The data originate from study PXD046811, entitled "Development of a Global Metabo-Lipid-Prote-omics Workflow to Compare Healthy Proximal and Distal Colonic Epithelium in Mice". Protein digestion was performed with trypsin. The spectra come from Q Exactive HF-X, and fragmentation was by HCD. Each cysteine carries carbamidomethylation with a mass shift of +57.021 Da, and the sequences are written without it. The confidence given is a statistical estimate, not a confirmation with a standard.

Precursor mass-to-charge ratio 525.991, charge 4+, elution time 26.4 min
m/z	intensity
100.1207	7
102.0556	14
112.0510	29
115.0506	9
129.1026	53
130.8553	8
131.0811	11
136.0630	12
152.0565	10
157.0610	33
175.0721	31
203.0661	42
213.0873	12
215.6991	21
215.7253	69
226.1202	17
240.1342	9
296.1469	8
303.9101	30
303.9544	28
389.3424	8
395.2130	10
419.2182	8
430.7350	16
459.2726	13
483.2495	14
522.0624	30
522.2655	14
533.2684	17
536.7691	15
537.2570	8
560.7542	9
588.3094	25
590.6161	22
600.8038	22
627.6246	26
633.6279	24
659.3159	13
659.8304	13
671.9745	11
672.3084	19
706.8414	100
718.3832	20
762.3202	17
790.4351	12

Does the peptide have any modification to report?
No reportable modification.

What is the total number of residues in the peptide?
Residue count: 21.

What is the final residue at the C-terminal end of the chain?
Arginine, R.

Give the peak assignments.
{"y_5": 533.27, "y_7 +GK": 718.38, "y_7^3+": 240.13, "y_8^2+ +A": 395.21, "y_9^2+ +A": 430.74, "y_11^2+ +PD": 536.77, "y_13^2+ +AG": 600.80, "y_15^2+ +PD": 706.84, "y_18^3+ +DNK": 590.62, "y_19^3+ +E": 633.63, "y_20^3+ +D": 671.97, "b_2 +SD": 203.07, "a_2": 175.07, "int(AGP)": 226.12, "imm(E)": 102.06, "y_20^3+ 13C": 672.31}

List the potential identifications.
  SDEDNKPDAGPDAAGKESAAR	near certain, 99%

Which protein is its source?
A-kinase anchor protein 12 (Akap12, Q9WTQ5), residues 1469 to 1489.